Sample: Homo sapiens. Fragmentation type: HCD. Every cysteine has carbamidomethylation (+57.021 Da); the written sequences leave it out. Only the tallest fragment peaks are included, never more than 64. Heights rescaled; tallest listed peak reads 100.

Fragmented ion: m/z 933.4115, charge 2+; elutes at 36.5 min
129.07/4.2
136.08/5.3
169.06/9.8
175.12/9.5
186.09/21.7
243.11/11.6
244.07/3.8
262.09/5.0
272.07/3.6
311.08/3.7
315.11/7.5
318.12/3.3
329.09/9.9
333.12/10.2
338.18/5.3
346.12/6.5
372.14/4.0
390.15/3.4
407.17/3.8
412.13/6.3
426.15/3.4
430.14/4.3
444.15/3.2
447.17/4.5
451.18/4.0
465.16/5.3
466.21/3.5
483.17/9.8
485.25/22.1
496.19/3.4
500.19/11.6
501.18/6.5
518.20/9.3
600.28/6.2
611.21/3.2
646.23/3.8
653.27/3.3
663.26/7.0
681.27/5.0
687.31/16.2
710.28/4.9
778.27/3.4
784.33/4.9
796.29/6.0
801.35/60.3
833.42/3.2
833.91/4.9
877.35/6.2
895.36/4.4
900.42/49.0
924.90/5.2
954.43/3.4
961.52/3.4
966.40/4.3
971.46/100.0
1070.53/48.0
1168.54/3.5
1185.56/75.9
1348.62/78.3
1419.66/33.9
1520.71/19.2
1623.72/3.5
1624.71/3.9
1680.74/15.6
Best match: QGCTAYDVAVNSDFYR (confidence 99%)
Modified residues: only the fixed ones
Chemical formula: C80H116N22O28S
Theoretical neutral mass: 1864.8050 Da
Precursor error: +1.8 ppm
Intensity explained: 88%
Observed mass: 1864.808 Da
Order taken from the database: Q1-G2
Interpreted peaks:
129.07/4.2 [?]
136.08/5.3 [immonium Y]
169.06/9.8 [b2-NH3]
175.12/9.5 [y1]
186.09/21.7 [b2]
243.11/11.6 [?]
244.07/3.8 [int. CT-H2O]
262.09/5.0 [int. CT]
272.07/3.6 [?]
311.08/3.7 [?]
315.11/7.5 [int. CTA-H2O]
318.12/3.3 [a3]
329.09/9.9 [b3-NH3]
333.12/10.2 [int. CTA]
338.18/5.3 [y2]
346.12/6.5 [b3]
372.14/4.0 [?]
390.15/3.4 [int. GCTA]
407.17/3.8 [?]
412.13/6.3 [?]
426.15/3.4 [?]
430.14/4.3 [b4-NH3]
444.15/3.2 [?]
447.17/4.5 [b4]
451.18/4.0 [int. TAYD]
465.16/5.3 [?]
466.21/3.5 [?]
483.17/9.8 [?]
485.25/22.1 [y3]
496.19/3.4 [int. CTAY]
500.19/11.6 [b5-H2O]
501.18/6.5 [b5-NH3]
518.20/9.3 [b5]
600.28/6.2 [y4]
611.21/3.2 [?]
646.23/3.8 [?]
653.27/3.3 [?]
663.26/7.0 [b6-H2O]
681.27/5.0 [b6]
687.31/16.2 [y5]
710.28/4.9 [?]
778.27/3.4 [?]
784.33/4.9 [y6-NH3]
796.29/6.0 [b7]
801.35/60.3 [y6]
833.42/3.2 [?]
833.91/4.9 [?]
877.35/6.2 [b8-H2O]
895.36/4.4 [b8]
900.42/49.0 [y7]
924.90/5.2 [precursor-NH3++]
954.43/3.4 [y8-NH3]
961.52/3.4 [?]
966.40/4.3 [b9]
971.46/100.0 [y8]
1070.53/48.0 [y9]
1168.54/3.5 [y10-NH3]
1185.56/75.9 [y10]
1348.62/78.3 [y11]
1419.66/33.9 [y12]
1520.71/19.2 [y13]
1623.72/3.5 [?]
1624.71/3.9 [?]
1680.74/15.6 [y14]